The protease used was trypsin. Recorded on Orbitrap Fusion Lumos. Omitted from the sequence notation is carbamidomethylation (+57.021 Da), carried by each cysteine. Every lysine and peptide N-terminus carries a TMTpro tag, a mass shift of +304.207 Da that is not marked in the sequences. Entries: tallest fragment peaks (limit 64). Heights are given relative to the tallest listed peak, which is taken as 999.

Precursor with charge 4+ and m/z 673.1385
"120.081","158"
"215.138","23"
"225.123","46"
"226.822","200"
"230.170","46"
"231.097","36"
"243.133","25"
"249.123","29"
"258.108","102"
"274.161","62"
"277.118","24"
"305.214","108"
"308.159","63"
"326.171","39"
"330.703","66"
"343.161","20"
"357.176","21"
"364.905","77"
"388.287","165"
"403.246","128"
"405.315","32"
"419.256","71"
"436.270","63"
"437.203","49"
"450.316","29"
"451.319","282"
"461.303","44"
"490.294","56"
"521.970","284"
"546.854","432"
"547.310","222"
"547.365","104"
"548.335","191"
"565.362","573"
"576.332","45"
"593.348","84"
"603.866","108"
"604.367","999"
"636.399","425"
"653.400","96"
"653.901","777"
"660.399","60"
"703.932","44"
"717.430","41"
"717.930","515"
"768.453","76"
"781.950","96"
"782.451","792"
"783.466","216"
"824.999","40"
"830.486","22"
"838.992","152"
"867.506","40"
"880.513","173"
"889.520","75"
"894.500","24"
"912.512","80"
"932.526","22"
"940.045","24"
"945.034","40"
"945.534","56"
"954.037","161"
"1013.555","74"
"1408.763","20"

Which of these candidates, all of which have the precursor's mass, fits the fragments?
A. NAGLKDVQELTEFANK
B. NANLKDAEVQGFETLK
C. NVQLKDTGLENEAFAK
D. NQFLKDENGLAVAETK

Option A, NAGLKDVQELTEFANK. Matched b and y ions: 18 for A, 5 for B, 3 for C and 4 for D.

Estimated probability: 99%
Identified fragments:
451.319	y1
565.362	y2
636.399	y3
783.466	y4
912.512	y5
1013.555	y6
419.256	b1
490.294	b2
547.310	b3
660.399	b4
546.854	b5^2
604.367	b6^2
653.901	b7^2
717.930	b8^2
782.451	b9^2
838.992	b10^2
889.520	b11^2
954.037	b12^2
548.335	y2-NH3
894.500	y5-H2O
830.486	b10-NH3^2
880.513	b11-H2O^2
945.034	b12-H2O^2
215.138	internal-LT
225.123	internal-EL-H2O
231.097	internal-TE
243.133	internal-EL
249.123	internal-EF-CO
258.108	internal-QE
277.118	internal-EF
343.161	internal-DVQ
357.176	internal-VQE
120.081	imm F
305.214	tag ion
945.534	b12-H2O^2 13C